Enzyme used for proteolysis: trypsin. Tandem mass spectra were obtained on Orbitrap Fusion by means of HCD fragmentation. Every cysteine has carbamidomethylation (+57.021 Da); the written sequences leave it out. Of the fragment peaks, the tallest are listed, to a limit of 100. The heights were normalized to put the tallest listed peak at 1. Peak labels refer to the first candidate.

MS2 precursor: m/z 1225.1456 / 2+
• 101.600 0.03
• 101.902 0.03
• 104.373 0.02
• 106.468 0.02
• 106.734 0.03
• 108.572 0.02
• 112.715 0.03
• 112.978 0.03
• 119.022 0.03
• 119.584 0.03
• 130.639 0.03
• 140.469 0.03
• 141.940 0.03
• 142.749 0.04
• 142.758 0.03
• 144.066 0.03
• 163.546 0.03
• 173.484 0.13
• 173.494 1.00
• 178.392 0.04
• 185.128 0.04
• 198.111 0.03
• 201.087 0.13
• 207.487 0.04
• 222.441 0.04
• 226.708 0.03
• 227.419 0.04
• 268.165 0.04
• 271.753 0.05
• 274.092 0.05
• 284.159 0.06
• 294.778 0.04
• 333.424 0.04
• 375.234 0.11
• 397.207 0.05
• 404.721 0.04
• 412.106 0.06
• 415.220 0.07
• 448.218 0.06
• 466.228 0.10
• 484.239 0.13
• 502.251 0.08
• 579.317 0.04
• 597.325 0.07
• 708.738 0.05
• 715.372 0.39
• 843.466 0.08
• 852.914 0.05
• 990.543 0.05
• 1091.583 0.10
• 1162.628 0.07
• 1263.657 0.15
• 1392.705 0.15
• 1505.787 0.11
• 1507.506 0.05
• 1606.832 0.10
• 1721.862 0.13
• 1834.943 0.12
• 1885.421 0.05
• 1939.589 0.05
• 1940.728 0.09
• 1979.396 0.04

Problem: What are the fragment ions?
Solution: [(375.234, "y3 +ISR"), (715.372, "y7"), (843.466, "y8 +K"), (990.543, "y9 +F"), (1091.583, "y10 +T"), (1162.628, "y11 +A"), (1263.657, "y12 +T"), (1392.705, "y13 +E"), (1505.787, "y14 +L"), (1721.862, "y16 +DT"), (1834.943, "y17 +I"), (201.087, "b2 +EA"), (415.220, "b4 +IT"), (502.251, "b5 +S"), (1606.832, "b15"), (852.914, "y16-NH3(2+)"), (397.207, "b4-H2O"), (484.239, "b5-H2O"), (597.325, "b6-H2O"), (185.128, "internal AI")]

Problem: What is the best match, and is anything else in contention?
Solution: EAITSIIDTLETATFKPAGDISR 99%

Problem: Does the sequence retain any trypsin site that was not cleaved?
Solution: No site was missed.

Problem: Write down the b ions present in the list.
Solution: b2, b4, b5 and b15.

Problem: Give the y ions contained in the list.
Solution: y3, y7, y8, y9, y10, y11, y12, y13, y14, y16 and y17.

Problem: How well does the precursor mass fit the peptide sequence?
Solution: m/z (calc) = 1225.1447; error = +0.8 ppm.